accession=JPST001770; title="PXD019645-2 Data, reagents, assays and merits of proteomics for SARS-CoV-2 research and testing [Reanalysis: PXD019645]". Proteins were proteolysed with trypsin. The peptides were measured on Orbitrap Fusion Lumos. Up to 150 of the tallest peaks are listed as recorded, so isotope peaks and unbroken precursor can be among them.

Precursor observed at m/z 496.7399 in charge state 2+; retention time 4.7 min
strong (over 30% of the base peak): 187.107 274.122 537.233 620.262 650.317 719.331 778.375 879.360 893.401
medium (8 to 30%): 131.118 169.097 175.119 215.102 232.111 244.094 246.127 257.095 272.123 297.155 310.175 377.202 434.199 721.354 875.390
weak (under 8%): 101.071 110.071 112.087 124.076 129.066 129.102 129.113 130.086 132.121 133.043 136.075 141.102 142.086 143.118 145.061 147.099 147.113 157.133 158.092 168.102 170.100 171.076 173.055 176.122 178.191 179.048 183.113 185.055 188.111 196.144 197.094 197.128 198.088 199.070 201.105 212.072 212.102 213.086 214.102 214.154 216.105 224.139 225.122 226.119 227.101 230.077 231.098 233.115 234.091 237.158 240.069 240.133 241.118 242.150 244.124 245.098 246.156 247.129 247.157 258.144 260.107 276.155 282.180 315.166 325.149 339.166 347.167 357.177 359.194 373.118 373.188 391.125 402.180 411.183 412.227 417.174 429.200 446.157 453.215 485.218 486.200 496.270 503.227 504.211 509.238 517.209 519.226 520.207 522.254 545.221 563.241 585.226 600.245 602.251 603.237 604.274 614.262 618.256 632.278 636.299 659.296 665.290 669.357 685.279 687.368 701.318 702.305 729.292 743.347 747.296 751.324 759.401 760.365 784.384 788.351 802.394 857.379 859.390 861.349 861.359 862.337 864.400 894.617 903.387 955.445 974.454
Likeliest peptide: VDGALC[Carbamidomethyl]TEK
How sure: confident, 99%
Modifications: carbamidomethylation on C6; Theoretical neutral mass: 991.4644 Da; Error: +0.8 ppm; Explained intensity: 51%; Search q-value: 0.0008; Order taken from the database: none
Fragment assignments: 147.113 y1, 276.155 y2, 377.202 y3, 537.233 y4, 650.317 y5, 721.354 y6, 778.375 y7, 893.401 y8, 215.102 b2, 272.123 b3, 129.102 y1-H2O, 130.086 y1-NH3, 258.144 y2-H2O, 359.194 y3-H2O, 519.226 y4-H2O, 520.207 y4-NH3, 760.365 y7-H2O, 875.390 y8-H2O, 197.094 b2-H2O, 325.149 b4-H2O, 187.107 a2, 101.071 internal-GA-CO, 129.066 internal-GA, 145.061 internal-DG-CO, 173.055 internal-DG, 213.086 internal-TE-H2O, 231.098 internal-TE, 242.150 internal-GAL, 244.094 internal-DGA, 246.127 internal-LC[Carbamidomethyl]-CO, 274.122 internal-LC[Carbamidomethyl], 357.177 internal-DGAL, 373.118 internal-C[Carbamidomethyl]TE-H2O, 391.125 internal-C[Carbamidomethyl]TE, 402.180 internal-GALC[Carbamidomethyl], 504.211 internal-LC[Carbamidomethyl]TE, 133.043 immonium C(cam), 188.111 a2 iso1, 216.105 b2 iso1, 245.098 internal-DGA iso1, 247.129 internal-LC[Carbamidomethyl]-CO iso1